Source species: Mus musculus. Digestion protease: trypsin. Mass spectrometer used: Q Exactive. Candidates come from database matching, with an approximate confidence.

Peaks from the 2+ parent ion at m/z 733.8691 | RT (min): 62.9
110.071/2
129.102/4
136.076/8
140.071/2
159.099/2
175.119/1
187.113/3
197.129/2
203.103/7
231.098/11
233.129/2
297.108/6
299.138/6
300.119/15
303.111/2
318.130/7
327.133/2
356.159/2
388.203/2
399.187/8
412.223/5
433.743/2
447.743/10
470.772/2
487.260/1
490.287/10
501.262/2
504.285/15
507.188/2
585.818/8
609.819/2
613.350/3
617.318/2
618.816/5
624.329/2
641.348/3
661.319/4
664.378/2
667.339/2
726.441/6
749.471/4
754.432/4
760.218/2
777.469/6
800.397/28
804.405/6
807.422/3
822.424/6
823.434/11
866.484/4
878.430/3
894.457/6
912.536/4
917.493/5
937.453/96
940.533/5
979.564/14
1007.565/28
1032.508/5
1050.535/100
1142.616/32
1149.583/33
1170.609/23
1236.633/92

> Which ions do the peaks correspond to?
1050.535	y8
937.453	y7
1236.633	y10
1007.565	b9
800.397	y6
1170.609	b10
504.285	b9^2
300.119	b3-H2O
979.564	a9
231.098	b2
823.434	b7
447.743	b8^2
399.187	b4-H2O
136.076	immonium Y
585.818	b10^2
203.103	a2
318.130	b3
297.108	y2
299.138	int YY-CO
1032.508	y8-H2O
412.223	b7^2
618.816	y10^2
667.339	b6
110.071	immonium H
609.819	y10-H2O^2
327.133	int YY

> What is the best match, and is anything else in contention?
#1 TESVIHRALYYD - 0.99

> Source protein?
Pigment epithelium-derived factor (Serpinf1, P97298), residues 99 to 110.

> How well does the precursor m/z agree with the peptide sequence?
The theoretical m/z is 733.8673, which gives an error of +2.4 ppm.

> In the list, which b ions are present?
b2, b3, b6, b7, b8, b9 and b10.

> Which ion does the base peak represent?
Peak m/z 1050.535 -> y8: the last 8 residues (IHRALYYD), charge 1+.